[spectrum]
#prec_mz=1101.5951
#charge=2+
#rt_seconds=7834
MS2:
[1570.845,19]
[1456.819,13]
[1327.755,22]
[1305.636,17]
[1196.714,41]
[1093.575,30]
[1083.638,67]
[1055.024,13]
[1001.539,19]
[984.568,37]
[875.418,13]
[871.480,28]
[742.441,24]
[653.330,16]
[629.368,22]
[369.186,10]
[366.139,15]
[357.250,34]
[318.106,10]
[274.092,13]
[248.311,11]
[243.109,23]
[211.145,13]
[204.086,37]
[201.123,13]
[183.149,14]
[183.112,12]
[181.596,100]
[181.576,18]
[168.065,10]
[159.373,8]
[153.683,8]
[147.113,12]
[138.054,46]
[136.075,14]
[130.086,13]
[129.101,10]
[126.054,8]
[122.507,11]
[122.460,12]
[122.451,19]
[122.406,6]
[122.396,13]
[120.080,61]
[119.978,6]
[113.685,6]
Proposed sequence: VTFNGLNQ[Deamidated]MIVIELGTNPLK - 0.75; alternatively VTFNGLN[Deamidated]QMIVIELGTNPLK - 0.20
The doubt is over which residue is modified.
Taxon: Homo sapiens
Measured neutral mass: 2201.176 Da
Peak identities for the first candidate: 147.113 -> y1, 357.250 -> y3, 629.368 -> y6, 742.441 -> y7, 871.480 -> y8, 984.568 -> y9, 1083.638 -> y10, 1196.714 -> y11, 1327.755 -> y12, 1456.819 -> y13, 1570.845 -> y14, 1001.539 -> y18(2+), 201.123 -> b2, 875.418 -> b8, 129.101 -> y1-H2O, 130.086 -> y1-NH3, 183.112 -> b2-H2O, 183.149 -> internal PL-CO, 211.145 -> internal PL, 120.080 -> imm(F)

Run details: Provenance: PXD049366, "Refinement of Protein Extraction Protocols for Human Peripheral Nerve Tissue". This one is from Homo sapiens. Sample details: material: sural nerve tissue, fresh frozen; extract: RIPA buffer then 8 M urea, Bullet Blender; dose: 4700 µg tissue. Proteolysis was carried out with trypsin. Spectra were recorded on Orbitrap Eclipse using HCD fragmentation.